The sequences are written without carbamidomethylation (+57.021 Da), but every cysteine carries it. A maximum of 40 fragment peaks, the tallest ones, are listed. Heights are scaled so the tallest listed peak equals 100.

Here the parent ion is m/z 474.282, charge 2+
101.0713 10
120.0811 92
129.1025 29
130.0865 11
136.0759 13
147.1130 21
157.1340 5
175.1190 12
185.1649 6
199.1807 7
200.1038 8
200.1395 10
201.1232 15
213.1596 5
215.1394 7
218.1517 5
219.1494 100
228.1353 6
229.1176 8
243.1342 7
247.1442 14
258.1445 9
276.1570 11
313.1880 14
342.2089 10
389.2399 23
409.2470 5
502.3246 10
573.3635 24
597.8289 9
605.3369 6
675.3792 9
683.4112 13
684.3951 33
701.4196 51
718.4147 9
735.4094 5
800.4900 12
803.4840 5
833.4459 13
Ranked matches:
#1 FVQAILEK	0.99
Chemical formula: C45H74N10O12; Backbone bonds with an ion: 7 of 7; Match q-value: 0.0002; Protein match: N-acetylmannosamine kinase (nanK, Q9KR61); Species: Vibrio cholerae; Stretches of unproven order: none
Ions assigned: a2 (219.15); immonium F (120.08); y6 (701.42); y6-NH3 (684.40); y1-H2O (129.10); y5 (573.36); y3 (389.24); y1 (147.11); b2 (247.14); int(QAI) (313.19); y6-H2O (683.41); y7 (800.49); y1-NH3 (130.09); y2 (276.16); int(VQ-CO) (200.14); y4 (502.32); y6-H2O++ (342.21); immonium Q (101.07); y2-H2O (258.14); int(QA) (200.10); int(LE) (243.13); int(LE-CO) (215.14); int(VQ) (228.14)

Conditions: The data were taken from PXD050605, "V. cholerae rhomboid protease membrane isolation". Sample from Vibrio cholerae O1 biovar El Tor str. N16961. Sample conditions: strain: N16961; material: membrane fraction; fraction: gel band 10. Peptides were generated by digestion with trypsin. Data were collected on Orbitrap Fusion Lumos.